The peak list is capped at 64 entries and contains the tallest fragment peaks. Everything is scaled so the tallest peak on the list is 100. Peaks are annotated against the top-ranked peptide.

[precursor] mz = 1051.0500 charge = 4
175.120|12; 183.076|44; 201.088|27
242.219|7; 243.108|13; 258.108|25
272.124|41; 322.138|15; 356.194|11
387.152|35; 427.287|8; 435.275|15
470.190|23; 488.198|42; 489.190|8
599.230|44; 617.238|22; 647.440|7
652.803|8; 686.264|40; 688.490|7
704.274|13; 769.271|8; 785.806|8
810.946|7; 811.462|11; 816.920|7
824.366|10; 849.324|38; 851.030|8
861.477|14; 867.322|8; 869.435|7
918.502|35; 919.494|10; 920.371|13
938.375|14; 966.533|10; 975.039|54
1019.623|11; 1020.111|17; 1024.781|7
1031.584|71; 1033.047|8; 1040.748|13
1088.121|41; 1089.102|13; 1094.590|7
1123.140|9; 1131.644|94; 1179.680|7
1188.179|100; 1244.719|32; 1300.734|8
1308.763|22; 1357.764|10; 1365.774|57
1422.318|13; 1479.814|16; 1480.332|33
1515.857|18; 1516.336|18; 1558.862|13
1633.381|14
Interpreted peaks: 175.12 -> y1; 183.08 -> b2-H2O; 201.09 -> b2; 243.11 -> int(NQ); 258.11 -> int(AAD); 272.12 -> b3; 322.14 -> int(SYA); 356.19 -> int(INQ); 387.15 -> b4; 435.28 -> y3; 470.19 -> b5-H2O; 488.20 -> b5; 599.23 -> b6-H2O; 617.24 -> b6; 686.26 -> b7-H2O; 704.27 -> b7; 810.95 -> y10 2+; 849.32 -> b8-H2O; 861.48 -> y11 2+; 867.32 -> b8; 918.50 -> y12 2+; 920.37 -> b9-H2O; 938.38 -> b9; 966.53 -> y13-NH3 2+; 975.04 -> y13 2+; 1031.58 -> y14 2+; 1088.12 -> y15 2+; 1123.14 -> y16-NH3 2+; 1131.64 -> y16 2+; 1179.68 -> y17-NH3 2+; 1188.18 -> y17 2+; 1244.72 -> y18 2+; 1308.76 -> y19 2+; 1365.77 -> y20 2+; 1422.32 -> y21 2+; 1479.81 -> y22 2+; 1558.86 -> y24 2+
Call: [+42.0106]-SAADTESYAFSADINQLLSLIINTFYSNK[+304.2054]EIFLR
Estimated confidence: 0.99
Precursor error: +3.2 ppm; Cleavages seen: 24 of 33; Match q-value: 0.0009; Protein's organism: Phaeodactylum tricornutum; Measured neutral mass: 4200.171 Da

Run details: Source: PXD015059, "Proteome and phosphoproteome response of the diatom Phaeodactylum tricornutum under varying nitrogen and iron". Species sampled: Phaeodactylum tricornutum. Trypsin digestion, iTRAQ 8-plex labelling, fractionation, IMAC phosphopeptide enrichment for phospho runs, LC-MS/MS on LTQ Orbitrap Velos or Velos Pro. Recorded for this sample: material: cells. Proteolytic enzyme: trypsin. The instrument was LTQ Orbitrap Velos.